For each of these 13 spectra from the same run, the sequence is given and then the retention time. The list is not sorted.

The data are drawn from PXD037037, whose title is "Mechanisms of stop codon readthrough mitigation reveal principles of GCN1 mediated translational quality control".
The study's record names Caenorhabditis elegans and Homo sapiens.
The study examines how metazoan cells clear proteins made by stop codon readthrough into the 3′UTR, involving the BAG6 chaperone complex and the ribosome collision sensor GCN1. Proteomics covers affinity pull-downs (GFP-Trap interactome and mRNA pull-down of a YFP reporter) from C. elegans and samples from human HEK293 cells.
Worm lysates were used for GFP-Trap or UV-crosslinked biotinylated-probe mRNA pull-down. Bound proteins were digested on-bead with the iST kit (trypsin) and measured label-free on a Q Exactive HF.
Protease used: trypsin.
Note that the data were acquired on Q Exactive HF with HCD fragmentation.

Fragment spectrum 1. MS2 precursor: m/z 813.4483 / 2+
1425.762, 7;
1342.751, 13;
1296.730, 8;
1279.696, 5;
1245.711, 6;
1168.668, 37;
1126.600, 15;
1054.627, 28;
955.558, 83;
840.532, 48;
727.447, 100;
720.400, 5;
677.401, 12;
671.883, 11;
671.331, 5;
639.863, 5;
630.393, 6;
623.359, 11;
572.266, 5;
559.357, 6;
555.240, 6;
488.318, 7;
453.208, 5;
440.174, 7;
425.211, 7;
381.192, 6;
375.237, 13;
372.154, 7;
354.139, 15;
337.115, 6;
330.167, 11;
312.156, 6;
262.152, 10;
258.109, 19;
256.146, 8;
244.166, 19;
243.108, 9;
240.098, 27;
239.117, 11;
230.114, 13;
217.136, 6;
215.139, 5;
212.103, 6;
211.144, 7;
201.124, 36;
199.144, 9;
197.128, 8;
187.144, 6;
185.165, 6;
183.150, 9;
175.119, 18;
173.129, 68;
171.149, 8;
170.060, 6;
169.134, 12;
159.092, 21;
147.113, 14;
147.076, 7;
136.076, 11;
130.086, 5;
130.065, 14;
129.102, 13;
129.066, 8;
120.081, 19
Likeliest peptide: SIEQNVDLPAALLSR
Chance of being right: 99%
Assigned peaks:
mz,ion
173.13,a2
175.12,y1
183.15,int(LP-CO)
201.12,b2
211.14,int(LP)
230.11,int(EQ-CO)
240.10,int(EQ-H2O)
243.11,int(QN)
258.11,int(EQ)
262.15,y2
312.16,b3-H2O
330.17,b3
354.14,int(EQN-H2O)
372.15,int(EQN)
375.24,y3
488.32,y4
555.24,b5-NH3
559.36,y5
572.27,b5
630.39,y6
639.86,y12-H2O^2+
671.33,b6
727.45,y7
840.53,y8
955.56,y9
1054.63,y10
1168.67,y11
1279.70,y12-NH3
1296.73,y12
1425.76,y13
Elution time: 140.8 minutes

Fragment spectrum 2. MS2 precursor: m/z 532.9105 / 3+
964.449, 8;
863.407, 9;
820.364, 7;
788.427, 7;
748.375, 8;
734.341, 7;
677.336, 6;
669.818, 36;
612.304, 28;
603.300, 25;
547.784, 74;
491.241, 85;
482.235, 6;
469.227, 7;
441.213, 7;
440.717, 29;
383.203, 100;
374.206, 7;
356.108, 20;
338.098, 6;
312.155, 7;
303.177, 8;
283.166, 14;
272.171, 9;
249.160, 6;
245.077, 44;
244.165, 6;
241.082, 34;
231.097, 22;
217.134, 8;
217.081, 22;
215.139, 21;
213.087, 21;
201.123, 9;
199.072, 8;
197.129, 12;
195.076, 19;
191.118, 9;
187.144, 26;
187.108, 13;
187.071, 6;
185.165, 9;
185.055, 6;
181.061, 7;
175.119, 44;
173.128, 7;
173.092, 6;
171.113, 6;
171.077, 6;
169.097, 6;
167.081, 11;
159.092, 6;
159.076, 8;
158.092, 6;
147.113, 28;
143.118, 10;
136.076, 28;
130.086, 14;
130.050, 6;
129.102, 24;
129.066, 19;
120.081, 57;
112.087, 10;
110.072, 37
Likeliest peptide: EEDELTDAESFRR
Chance of being right: 99%
Assigned peaks:
mz,ion
112.09,imm(R-NH3)
120.08,imm(F)
158.09,y1-NH3
159.08,int(DA-CO)
175.12,y1
187.07,int(DA)
187.14,int(LT-CO)
197.13,int(LT-H2O)
199.07,int(TD-H2O)
215.14,int(LT)
217.08,int(TD)
231.10,a2
241.08,b2-H2O
245.08,int(ED)
283.17,y4^2+
356.11,b3-H2O
383.20,y6^2+
440.72,y7^2+
482.24,y8-H2O^2+
491.24,y8^2+
547.78,y9^2+
603.30,y10-H2O^2+
612.30,y10^2+
669.82,y11^2+
677.34,y5-NH3
734.34,y12^2+
748.38,y6-NH3
863.41,y7-NH3
964.45,y8-NH3
Elution time: 66.1 minutes

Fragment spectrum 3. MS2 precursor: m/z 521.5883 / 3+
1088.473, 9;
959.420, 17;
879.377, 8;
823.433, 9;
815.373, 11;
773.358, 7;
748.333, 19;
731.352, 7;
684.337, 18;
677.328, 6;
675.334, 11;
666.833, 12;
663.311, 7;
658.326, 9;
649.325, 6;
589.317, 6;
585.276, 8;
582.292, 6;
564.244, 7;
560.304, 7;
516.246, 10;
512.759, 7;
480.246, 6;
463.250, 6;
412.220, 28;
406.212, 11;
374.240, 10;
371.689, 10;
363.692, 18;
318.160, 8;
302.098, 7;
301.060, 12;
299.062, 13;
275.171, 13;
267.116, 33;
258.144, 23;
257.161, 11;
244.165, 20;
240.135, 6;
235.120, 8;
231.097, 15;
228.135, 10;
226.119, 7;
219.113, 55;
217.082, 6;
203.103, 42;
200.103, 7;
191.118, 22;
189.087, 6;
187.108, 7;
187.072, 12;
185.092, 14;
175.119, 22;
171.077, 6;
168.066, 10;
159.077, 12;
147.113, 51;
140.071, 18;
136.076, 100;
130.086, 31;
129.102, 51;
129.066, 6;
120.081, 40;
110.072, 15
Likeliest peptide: TEERFPQDADVQK
Chance of being right: 99%
Assigned peaks:
mz,ion
120.08,imm(F)
129.10,y1-H2O
130.09,y1-NH3
147.11,y1
203.10,a2
231.10,b2
257.16,y2-H2O
258.14,y2-NH3
275.17,y2
302.10,int(DAD)
374.24,y3
516.25,b4
560.30,y5
663.31,b5
666.83,y11^2+
675.33,y6
731.35,y12^2+
Elution time: 43.4 minutes

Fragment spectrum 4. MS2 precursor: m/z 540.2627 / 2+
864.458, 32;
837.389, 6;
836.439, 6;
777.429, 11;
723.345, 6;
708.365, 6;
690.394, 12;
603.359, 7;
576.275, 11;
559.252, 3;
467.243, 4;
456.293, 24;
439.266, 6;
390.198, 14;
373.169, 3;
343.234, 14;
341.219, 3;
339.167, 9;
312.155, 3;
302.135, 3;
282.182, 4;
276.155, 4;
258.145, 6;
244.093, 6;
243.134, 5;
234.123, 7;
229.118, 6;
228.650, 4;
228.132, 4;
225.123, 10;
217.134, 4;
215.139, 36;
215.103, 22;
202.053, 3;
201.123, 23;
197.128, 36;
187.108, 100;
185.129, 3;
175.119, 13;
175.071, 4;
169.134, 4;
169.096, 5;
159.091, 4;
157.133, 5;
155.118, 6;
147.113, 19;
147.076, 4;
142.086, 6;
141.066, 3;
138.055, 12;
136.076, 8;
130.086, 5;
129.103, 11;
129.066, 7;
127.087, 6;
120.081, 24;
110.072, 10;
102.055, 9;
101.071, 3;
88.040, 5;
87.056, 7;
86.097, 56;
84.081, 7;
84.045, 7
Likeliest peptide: ELNFWNEK
Chance of being right: 99%
Assigned peaks:
mz,ion
84.05,imm(E-H2O)
84.08,imm(K-NH3)
86.10,imm(L/I)
87.06,imm(N)
102.06,a1
120.08,imm(F)
129.10,y1-H2O
130.09,y1-NH3
147.11,y1
159.09,imm(W)
215.14,a2
225.12,b2-H2O
243.13,b2
258.15,y2-H2O
276.16,y2
339.17,b3-H2O
373.17,y3-NH3
390.20,y3
559.25,y4-NH3
576.28,y4
723.35,y5
837.39,y6
Elution time: 95.2 minutes

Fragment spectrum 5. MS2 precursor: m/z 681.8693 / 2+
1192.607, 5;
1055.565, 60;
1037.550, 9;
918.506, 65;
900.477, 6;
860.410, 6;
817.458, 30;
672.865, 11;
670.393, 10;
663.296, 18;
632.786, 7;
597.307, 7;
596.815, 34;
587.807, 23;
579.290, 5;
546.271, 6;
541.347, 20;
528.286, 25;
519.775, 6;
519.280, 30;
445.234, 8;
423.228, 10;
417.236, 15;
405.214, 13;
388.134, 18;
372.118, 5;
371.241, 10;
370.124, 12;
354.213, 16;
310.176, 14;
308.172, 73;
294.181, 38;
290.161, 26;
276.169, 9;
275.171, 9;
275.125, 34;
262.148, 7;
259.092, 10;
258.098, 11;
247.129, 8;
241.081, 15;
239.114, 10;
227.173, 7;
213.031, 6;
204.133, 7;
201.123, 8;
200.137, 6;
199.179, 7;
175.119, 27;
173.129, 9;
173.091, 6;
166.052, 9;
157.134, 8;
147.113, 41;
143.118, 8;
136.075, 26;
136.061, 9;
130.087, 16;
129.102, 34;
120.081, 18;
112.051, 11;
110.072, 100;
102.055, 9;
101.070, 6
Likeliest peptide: AVHHTFEGLPVR
Chance of being right: 99%
Assigned peaks:
mz,ion
102.06,imm(E)
110.07,imm(H)
120.08,imm(F)
143.12,a2
175.12,y1
239.11,int(HT)
247.13,int(HH-CO)
275.13,int(HH)
290.16,b3-H2O
308.17,b3
354.21,y3-NH3
371.24,y3
417.24,a4
445.23,b4
519.28,y9-H2O^2+
519.78,y9-NH3^2+
528.29,y9^2+
541.35,y5
587.81,y10-H2O^2+
596.82,y10^2+
670.39,y6
672.87,prec-H2O^2+
817.46,y7
918.51,y8
1037.55,y9-H2O
1055.57,y9
Elution time: 54.6 minutes

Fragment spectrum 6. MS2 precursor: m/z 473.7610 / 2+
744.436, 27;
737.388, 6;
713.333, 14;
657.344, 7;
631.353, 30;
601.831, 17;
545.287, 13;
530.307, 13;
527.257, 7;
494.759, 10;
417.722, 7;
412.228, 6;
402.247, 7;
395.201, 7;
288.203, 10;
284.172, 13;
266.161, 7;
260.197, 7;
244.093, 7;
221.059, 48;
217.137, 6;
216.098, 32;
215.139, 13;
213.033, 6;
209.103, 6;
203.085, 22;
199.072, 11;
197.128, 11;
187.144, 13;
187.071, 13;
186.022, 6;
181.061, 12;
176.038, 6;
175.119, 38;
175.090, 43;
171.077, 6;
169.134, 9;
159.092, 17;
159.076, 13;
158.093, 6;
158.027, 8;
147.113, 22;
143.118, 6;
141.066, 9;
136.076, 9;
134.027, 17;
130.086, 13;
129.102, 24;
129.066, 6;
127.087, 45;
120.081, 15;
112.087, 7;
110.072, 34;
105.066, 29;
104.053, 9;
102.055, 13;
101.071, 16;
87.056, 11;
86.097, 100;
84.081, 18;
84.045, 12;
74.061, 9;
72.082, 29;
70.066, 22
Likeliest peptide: AMLTQNIR
Chance of being right: 99%
Assigned peaks:
mz,ion
74.06,imm(T)
84.05,imm(Q-NH3)
86.10,imm(L/I)
87.06,imm(N)
101.07,imm(Q)
104.05,imm(M)
112.09,imm(R-NH3)
158.09,y1-NH3
175.09,a2
175.12,y1
203.09,b2
288.20,y2
402.25,y3
530.31,y4
631.35,y5
744.44,y6
Elution time: 51.1 minutes

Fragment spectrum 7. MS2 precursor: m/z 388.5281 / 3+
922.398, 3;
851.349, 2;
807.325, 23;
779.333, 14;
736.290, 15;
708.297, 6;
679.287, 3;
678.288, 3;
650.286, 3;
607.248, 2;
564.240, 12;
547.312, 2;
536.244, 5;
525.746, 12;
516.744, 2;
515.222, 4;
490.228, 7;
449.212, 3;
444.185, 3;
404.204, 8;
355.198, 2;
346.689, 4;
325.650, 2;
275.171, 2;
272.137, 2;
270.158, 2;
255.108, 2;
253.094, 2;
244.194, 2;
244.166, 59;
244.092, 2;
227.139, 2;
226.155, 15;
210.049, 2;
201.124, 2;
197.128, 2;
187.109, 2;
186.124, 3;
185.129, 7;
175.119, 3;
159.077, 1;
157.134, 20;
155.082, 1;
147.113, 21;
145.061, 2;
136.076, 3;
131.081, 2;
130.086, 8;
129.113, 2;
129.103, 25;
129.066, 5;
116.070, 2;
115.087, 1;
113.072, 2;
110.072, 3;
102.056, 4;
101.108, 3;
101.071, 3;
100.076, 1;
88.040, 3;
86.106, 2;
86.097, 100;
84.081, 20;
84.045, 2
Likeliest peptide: LAGDDRYEPK
Chance of being right: 99%
Assigned peaks:
mz,ion
84.05,imm(E-H2O)
84.08,imm(K-NH3)
86.10,imm(L/I)
88.04,imm(D)
101.07,int(AG-CO)
101.11,imm(K)
102.06,imm(E)
129.07,int(AG)
129.10,y1-H2O
129.11,imm(R)
130.09,y1-NH3
136.08,imm(Y)
147.11,y1
157.13,a2
185.13,b2
187.11,y3^2+
226.16,y2-H2O
227.14,y2-NH3
244.09,int(AGD)
244.17,y2
272.14,int(DR)
346.69,y5^2+
355.20,y3-H2O
404.20,y6^2+
444.19,int(GDDR)
449.21,int(RYE)
490.23,y8^2+
516.74,y9-H2O^2+
525.75,y9^2+
564.24,int(DRYE)
Elution time: 26.7 minutes

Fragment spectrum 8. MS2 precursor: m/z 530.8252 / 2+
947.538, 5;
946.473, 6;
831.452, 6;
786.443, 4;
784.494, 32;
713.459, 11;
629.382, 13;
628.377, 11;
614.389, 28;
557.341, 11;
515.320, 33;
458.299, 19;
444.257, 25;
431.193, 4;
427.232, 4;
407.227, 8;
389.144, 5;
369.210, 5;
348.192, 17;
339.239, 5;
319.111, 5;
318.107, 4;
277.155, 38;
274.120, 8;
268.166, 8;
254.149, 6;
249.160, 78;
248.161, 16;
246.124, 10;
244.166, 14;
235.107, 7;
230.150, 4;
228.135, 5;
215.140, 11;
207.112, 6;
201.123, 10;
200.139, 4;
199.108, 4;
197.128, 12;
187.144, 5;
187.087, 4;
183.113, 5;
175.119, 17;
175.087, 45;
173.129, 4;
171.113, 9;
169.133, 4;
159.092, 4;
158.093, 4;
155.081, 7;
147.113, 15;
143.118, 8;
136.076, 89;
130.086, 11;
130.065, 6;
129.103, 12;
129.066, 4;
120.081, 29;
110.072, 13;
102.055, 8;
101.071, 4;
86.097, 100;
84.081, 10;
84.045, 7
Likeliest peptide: LYAVVGPLTK
Chance of being right: 99%
Assigned peaks:
mz,ion
84.08,imm(K-NH3)
86.10,imm(L/I)
129.10,y1-H2O
130.09,y1-NH3
136.08,imm(Y)
143.12,int(AV-CO)
147.11,y1
155.08,int(GP)
171.11,int(AV)
187.14,int(LT-CO)
197.13,int(LT-H2O)
207.11,int(YA-CO)
215.14,int(LT)
230.15,y2-H2O
235.11,int(YA)
248.16,y2
249.16,a2
254.15,int(VGP)
268.17,int(GPL)
277.16,b2
348.19,b3
458.30,y4
515.32,y5
614.39,y6
713.46,y7
784.49,y8
Elution time: 98.5 minutes

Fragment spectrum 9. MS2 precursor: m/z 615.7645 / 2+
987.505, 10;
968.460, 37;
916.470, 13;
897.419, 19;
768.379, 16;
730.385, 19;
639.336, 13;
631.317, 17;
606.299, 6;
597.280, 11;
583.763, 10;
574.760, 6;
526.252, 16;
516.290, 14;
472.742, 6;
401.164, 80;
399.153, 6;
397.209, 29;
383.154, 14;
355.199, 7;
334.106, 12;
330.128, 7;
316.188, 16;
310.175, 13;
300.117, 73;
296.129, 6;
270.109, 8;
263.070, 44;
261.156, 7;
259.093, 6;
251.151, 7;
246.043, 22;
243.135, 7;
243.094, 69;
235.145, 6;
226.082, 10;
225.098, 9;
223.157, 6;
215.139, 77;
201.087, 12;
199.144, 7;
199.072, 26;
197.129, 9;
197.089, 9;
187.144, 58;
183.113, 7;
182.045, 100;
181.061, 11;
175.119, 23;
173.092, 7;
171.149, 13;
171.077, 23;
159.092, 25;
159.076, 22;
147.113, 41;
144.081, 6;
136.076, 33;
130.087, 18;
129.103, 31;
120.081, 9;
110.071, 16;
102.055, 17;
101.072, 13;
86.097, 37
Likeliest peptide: DM[Oxidation]AEELESYK
Chance of being right: 99%
Assigned peaks:
mz,ion
86.10,imm(L/I)
102.06,imm(E)
129.10,y1-H2O
130.09,y1-NH3
136.08,imm(Y)
147.11,y1
199.07,b2-CH4SO
263.07,b2
270.11,b3-CH4SO
310.18,y2
330.13,int(AEE)
334.11,b3
397.21,y3
399.15,b4-CH4SO
526.25,y4
583.76,prec-CH4SO^2+
639.34,y5
768.38,y6
897.42,y7
968.46,y8
Elution time: 59.5 minutes

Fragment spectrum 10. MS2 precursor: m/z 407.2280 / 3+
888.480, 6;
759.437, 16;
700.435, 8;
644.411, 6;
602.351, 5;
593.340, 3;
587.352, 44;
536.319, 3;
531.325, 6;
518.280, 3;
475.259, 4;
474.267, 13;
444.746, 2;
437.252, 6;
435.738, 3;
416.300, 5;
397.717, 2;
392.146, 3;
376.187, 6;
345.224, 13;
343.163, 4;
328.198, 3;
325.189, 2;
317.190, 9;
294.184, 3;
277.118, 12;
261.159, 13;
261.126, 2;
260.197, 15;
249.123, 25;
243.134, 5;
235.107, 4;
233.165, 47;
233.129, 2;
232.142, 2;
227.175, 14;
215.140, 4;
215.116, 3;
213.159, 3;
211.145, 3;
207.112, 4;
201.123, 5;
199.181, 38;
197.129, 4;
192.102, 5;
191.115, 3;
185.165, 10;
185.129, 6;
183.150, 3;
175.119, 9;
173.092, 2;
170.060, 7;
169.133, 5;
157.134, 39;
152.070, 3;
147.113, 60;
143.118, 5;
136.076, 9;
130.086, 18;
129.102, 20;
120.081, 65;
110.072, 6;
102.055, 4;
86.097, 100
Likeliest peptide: AIFEDIDRLK
Chance of being right: 99%
Assigned peaks:
mz,ion
86.10,imm(L/I)
102.06,imm(E)
120.08,imm(F)
129.10,y1-H2O
130.09,y1-NH3
147.11,y1
157.13,a2
185.13,b2
233.17,int(IF-CO)
249.12,int(FE-CO)
260.20,y2
261.16,int(IF)
277.12,int(FE)
392.15,int(FED)
416.30,y3
435.74,y7-H2O^2+
444.75,y7^2+
518.28,y8^2+
531.33,y4
644.41,y5
759.44,y6
888.48,y7
Elution time: 100.2 minutes

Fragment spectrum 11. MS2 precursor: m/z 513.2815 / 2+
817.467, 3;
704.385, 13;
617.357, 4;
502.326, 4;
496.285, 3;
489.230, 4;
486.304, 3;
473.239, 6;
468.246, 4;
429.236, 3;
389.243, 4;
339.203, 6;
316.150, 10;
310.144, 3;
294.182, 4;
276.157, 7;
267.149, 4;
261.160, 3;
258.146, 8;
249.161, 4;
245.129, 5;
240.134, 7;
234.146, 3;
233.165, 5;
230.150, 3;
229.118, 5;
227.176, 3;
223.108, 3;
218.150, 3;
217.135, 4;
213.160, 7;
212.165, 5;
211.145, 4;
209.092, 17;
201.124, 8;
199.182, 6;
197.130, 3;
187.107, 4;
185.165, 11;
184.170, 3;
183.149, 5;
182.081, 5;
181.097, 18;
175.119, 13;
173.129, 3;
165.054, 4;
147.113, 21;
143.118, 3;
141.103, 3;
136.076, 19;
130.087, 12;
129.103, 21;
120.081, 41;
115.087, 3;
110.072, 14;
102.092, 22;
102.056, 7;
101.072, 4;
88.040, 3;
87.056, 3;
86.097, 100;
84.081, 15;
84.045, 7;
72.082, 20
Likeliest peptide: [Gln->pyro-Glu]-QPISDLLEK
Chance of being right: 99%
Assigned peaks:
mz,ion
84.05,a1
84.08,imm(K-NH3)
86.10,imm(L/I)
88.04,imm(D)
101.07,imm(Q)
102.06,imm(E)
129.10,y1-H2O
130.09,y1-NH3
147.11,y1
181.10,a2
209.09,b2
258.15,y2-H2O
276.16,y2
294.18,a3
316.15,int(ISD)
389.24,y3
429.24,int(ISDL)
502.33,y4
617.36,y5
704.39,y6
817.47,y7
Elution time: 132.3 minutes

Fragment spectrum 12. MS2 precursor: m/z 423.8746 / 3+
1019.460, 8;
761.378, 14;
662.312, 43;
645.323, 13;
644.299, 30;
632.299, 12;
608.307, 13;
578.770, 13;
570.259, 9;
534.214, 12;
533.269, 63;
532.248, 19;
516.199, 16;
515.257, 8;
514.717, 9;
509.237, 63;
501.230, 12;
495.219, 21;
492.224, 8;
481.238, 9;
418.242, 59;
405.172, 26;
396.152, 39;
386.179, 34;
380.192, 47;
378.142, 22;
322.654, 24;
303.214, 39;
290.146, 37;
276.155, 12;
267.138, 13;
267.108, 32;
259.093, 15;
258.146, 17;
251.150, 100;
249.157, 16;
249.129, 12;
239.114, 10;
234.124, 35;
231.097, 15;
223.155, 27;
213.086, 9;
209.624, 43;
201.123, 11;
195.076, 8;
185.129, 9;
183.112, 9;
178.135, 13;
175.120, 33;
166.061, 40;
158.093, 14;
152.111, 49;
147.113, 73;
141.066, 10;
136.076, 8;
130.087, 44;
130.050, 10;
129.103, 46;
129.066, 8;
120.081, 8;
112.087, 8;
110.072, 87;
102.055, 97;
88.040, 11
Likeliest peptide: LHEEVEDDRK
Chance of being right: 99%
Assigned peaks:
mz,ion
88.04,imm(D)
102.06,imm(E)
110.07,imm(H)
112.09,imm(R-NH3)
129.10,y1-H2O
130.09,y1-NH3
147.11,y1
152.11,y2^2+
209.62,y3^2+
223.16,a2
231.10,int(EE-CO)
239.11,int(HE-CO)
251.15,b2
259.09,int(EE)
267.11,int(HE)
267.14,y4^2+
303.21,y2
322.65,y5-H2O^2+
378.14,int(HEE-H2O)
380.19,b3
386.18,y9^3+
396.15,int(HEE)
418.24,y3
481.24,a4
495.22,int(HEEV)
501.23,y8-H2O^2+
509.24,b4
515.26,y4-H2O
533.27,y4
570.26,y9-NH3^2+
578.77,y9^2+
608.31,b5
644.30,y5-H2O
662.31,y5
761.38,y6
1019.46,y8
Elution time: 13.1 minutes

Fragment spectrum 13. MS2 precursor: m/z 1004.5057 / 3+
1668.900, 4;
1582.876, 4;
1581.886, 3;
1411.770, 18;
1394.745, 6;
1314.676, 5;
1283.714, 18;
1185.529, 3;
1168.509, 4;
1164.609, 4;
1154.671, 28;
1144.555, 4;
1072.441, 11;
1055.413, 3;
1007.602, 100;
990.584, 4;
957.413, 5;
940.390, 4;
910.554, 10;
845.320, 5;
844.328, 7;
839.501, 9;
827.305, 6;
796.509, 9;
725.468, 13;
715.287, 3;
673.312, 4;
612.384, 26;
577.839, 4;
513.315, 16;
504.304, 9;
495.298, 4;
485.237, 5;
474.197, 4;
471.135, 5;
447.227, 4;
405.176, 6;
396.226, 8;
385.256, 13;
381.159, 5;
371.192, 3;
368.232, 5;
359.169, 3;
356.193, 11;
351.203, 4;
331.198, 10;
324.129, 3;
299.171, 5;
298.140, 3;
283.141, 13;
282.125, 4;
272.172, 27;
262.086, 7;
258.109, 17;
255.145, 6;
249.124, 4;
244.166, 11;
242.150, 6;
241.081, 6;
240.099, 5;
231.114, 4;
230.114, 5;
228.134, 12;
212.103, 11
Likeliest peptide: NLQEDDELDLSASGIQEFPNAIVQLPR
Chance of being right: 99%
Assigned peaks:
mz,ion
212.10,int(PN)
228.13,b2
230.11,int(QE-CO)
240.10,int(QE-H2O)
242.15,int(LQ)
255.15,y2-NH3
258.11,int(QE)
272.17,y2
283.14,int(PNA)
299.17,int(GIQ)
356.19,b3
359.17,int(FPN)
368.23,y3-NH3
371.19,int(LQE)
385.26,y3
396.23,int(PNAI)
405.18,int(QEF)
485.24,b4
504.30,y9^2+
513.32,y4
577.84,y10^2+
612.38,y5
715.29,b6
725.47,y6
796.51,y7
827.31,b7-NH3
844.33,b7
910.55,y8
940.39,b8-NH3
957.41,b8
1007.60,y9
1055.41,b9-NH3
1072.44,b9
1154.67,y10
1168.51,b10-NH3
1185.53,b10
1283.71,y11
1394.75,y12-NH3
1411.77,y12
1581.89,y14
1668.90,y15
Elution time: 142.7 minutes